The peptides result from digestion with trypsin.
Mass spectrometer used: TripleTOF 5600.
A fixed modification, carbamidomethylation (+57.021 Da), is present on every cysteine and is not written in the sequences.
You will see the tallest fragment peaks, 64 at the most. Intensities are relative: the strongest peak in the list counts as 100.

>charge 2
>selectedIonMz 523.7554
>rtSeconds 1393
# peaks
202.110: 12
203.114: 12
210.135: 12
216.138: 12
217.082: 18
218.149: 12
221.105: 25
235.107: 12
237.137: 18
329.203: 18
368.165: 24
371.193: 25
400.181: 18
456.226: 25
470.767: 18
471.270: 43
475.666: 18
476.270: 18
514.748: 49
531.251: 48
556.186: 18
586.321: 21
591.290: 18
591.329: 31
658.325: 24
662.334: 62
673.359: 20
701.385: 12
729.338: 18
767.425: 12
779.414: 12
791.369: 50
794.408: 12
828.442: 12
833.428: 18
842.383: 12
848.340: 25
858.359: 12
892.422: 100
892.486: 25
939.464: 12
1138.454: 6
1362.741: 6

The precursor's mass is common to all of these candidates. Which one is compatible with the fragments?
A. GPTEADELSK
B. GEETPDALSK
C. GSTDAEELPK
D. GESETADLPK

Candidate A. Match counts for b and y ions: 5 for A, 0 for B, 0 for C and 0 for D.

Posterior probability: 0.99
Explained peaks:
216.138: y2-H2O
476.270: y4
514.748: precursor-H2O 2+
591.290: y5
662.334: y6
791.369: y7
892.422: y8